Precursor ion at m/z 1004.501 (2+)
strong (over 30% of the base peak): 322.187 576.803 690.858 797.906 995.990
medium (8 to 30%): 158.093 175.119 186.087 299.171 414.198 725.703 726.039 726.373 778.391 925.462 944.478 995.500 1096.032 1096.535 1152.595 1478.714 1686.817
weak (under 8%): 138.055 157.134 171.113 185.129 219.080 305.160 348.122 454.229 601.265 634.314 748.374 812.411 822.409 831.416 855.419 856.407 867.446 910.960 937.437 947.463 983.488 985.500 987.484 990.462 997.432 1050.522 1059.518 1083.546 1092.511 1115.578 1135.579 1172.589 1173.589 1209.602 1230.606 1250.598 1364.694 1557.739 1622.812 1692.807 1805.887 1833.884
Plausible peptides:
- NAIDVDLDARFPVMEFR, probability 99%
Mods: none
Calculated mass: 2006.9884 Da
Matched intensity: 74%
Cleavages seen: 11 of 16
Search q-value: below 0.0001
Precursor neutral mass: 2006.987 Da
Stretches of unproven order: N1-A2, A9-R10, P12-E15
Fragment assignments:
- 157.134: int AI-CO
- 158.093: a_2
- 175.119: y_1
- 185.129: int AI
- 186.087: b_2
- 299.171: b_3
- 305.160: y_2-NH3
- 322.187: y_2
- 414.198: b_4
- 576.803: y_9^2+
- 634.314: y_10^2+
- 690.858: y_11^2+
- 748.374: y_12^2+
- 778.391: y_6
- 797.906: y_13^2+
- 855.419: y_14^2+
- 856.407: b_8
- 925.462: y_7
- 995.500: p-H2O^2+
- 995.990: p-NH3^2+
- 1083.546: b_10
- 1135.579: y_9-NH3
- 1152.595: y_9
- 1230.606: b_11
- 1250.598: y_10-NH3
- 1478.714: y_12-NH3
- 1686.817: b_15
- 1692.807: y_14-NH3
- 1805.887: y_15-NH3
- 1833.884: b_16

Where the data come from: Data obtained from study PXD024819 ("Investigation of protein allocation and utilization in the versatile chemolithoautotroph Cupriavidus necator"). Material from Cupriavidus necator H16 was analysed. Recorded for this sample: strain: H16 (DSM 428); genome: GCA_000009285.2; material: whole cells; setting: chemostat steady state; medium: minimal medium, ammonium limitation (fructose carbon source); dilution rate: 0.20 per hour. The proteins were cleaved with trypsin. The peptide ions were fragmented by HCD; the mass spectrometer was Q Exactive HF.